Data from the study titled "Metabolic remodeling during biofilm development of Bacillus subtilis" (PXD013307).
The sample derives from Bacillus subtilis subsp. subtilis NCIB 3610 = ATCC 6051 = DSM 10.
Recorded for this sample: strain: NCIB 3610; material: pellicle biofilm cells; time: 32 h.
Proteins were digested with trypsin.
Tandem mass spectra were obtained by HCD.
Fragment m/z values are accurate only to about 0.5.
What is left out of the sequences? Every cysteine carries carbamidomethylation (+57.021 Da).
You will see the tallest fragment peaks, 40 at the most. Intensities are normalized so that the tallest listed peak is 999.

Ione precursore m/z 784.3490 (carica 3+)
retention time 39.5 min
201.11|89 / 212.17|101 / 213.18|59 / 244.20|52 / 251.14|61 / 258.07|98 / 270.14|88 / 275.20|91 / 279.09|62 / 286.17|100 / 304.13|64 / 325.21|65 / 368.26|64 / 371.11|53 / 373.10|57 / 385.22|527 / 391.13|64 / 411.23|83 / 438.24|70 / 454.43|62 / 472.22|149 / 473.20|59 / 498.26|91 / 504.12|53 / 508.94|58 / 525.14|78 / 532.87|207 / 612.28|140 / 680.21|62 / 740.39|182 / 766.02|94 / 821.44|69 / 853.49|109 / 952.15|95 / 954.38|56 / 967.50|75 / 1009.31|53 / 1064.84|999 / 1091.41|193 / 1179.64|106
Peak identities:
275.20 → y2 +KK
438.24 → y3 +Y
954.38 → y8
766.02 → y12 2+
952.15 → y15 2+ +DQE
1009.31 → y16 2+ +D
258.07 → y2-NH3
411.23 → b7 2+ or y7-H2O 2+
1091.41 → y9 or y17 2+
Match: GIYDDQEEYFHDMAQAYKK
How sure: 90%
PTMs: none | Elemental formula: C105H147N25O35S | Monoisotopic mass: 2350.0212 Da | Precursor mass error: +1.7 ppm | Bonds covered: 6 of 18 | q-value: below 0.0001 | Protein match: Uncharacterized protein YxjH (yxjH, P42319) | Residues: 164-182 | Precursor neutral mass: 2350.025 Da